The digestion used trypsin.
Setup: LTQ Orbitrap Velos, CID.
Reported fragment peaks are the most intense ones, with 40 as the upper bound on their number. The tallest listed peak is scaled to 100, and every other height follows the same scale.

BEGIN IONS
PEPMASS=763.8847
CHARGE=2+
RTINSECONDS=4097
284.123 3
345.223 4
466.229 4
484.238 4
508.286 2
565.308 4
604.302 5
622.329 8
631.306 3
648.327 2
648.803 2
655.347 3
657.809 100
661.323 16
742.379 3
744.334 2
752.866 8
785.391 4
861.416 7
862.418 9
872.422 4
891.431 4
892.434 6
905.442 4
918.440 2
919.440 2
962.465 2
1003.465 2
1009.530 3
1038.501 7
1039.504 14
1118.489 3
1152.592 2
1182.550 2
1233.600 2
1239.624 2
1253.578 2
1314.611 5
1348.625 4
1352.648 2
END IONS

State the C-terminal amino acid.
That is arginine (R).

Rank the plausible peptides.
VLPVDMSYGGYAVR
Confidence: 99%

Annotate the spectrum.
ion	m/z
y3	345.223
y4	508.286
y5	565.308
y6	622.329
y7	785.391
y8	872.422
y9	1003.465
y10	1118.489
y12	1314.611
y12++	657.809
b6	655.347
b7	742.379
b8	905.442
b9	962.465
b11	1182.550
b12	1253.578
b13	1352.648
y12-H2O++	648.803

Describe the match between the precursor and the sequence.
-3.3 ppm, based on a calculated m/z of 763.8872.

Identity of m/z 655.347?
m/z 655.347 is due to b6, that is, the first 6 residues (VLPVDM), charge 1+.

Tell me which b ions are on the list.
b6, b7, b8, b9, b11, b12 and b13.

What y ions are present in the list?
y3, y4, y5, y6, y7, y8, y9, y10 and y12.